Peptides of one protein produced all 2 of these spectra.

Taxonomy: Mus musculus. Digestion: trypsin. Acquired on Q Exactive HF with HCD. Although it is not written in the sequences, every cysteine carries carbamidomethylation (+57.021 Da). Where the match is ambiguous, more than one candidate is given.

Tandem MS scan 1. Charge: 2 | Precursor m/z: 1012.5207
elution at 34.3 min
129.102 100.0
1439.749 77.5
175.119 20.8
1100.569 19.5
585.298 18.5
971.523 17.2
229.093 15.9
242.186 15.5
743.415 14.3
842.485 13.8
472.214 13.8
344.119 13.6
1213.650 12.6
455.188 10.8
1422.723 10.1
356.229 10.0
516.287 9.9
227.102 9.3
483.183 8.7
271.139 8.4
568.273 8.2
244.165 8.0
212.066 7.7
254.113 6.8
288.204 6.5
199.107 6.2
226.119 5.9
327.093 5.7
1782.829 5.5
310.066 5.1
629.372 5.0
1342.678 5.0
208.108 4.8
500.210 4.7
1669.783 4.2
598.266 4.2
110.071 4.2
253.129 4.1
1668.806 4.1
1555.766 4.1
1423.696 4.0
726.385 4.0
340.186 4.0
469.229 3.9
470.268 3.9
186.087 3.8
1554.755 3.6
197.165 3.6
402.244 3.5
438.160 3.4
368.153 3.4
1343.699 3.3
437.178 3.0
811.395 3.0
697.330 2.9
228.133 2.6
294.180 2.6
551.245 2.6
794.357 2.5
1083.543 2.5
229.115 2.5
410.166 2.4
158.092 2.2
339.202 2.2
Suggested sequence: IKNNDPELEEVNLNNIR [firm, 99%]
Ion assignments:
158.092  y1-NH3
175.119  y1
199.107  internal PE-CO
227.102  internal PE
228.133  internal NL
229.093  internal NN
242.186  b2
288.204  y2
339.202  b3-NH3
340.186  internal PEL
344.119  internal NND
356.229  b3
402.244  y3
469.229  internal PELE
470.268  b4
472.214  internal KNND
516.287  y4
568.273  b5-NH3
585.298  b5
629.372  y5
726.385  y6-NH3
743.415  y6
794.357  b7-NH3
811.395  b7
842.485  y7
971.523  y8
1083.543  y9-NH3
1100.569  y9
1213.650  y10
1342.678  y11
1422.723  y12-NH3
1439.749  y12
1554.755  y13
1555.766  y13 M+1
1668.806  y14

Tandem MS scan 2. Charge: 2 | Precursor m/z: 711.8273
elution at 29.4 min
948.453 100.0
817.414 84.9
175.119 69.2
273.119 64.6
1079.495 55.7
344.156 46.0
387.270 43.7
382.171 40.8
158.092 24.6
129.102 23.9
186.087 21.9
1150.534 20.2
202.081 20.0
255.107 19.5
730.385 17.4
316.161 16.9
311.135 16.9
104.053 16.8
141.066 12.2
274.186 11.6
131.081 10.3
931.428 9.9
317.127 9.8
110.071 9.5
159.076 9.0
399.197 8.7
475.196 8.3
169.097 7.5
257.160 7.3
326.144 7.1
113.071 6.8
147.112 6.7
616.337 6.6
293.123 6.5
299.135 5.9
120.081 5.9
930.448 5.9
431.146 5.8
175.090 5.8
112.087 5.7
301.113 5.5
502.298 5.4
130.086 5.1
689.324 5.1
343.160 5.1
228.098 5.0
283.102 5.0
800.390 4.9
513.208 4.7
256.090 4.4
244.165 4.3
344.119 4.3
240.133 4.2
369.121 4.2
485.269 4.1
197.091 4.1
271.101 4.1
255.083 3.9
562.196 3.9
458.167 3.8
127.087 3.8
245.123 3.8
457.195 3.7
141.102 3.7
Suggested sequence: ASNAMMSNNDLVR [firm, 99%]
Ion assignments:
104.053  imm. M
112.087  imm. R-NH3
131.081  a2
141.066  b2-H2O
158.092  y1-NH3
159.076  b2
175.119  y1
186.087  internal NA
202.081  internal SN
245.123  a3
255.107  b3-H2O
256.090  b3-NH3
257.160  y2-NH3
273.119  b3
274.186  y2
316.161  a4
317.127  internal NAM
326.144  b4-H2O
343.160  internal NDL
344.119  internal NND
344.156  b4
387.270  y3
458.167  b5-NH3
475.196  b5
485.269  y4-NH3
502.298  y4
616.337  y5
730.385  y6
800.390  y7-NH3
817.414  y7
930.448  y8-H2O
931.428  y8-NH3
948.453  y8
1079.495  y9
1150.534  y10

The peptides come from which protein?
Tropomodulin-1 (Tmod1, P49813).

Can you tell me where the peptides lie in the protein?
IKNNDPELEEVNLNNIR (190-206), ASNAMMSNNDLVR (328-340).

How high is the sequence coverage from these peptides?
The peptides cover 30 of the 359 residues, i.e. 8%.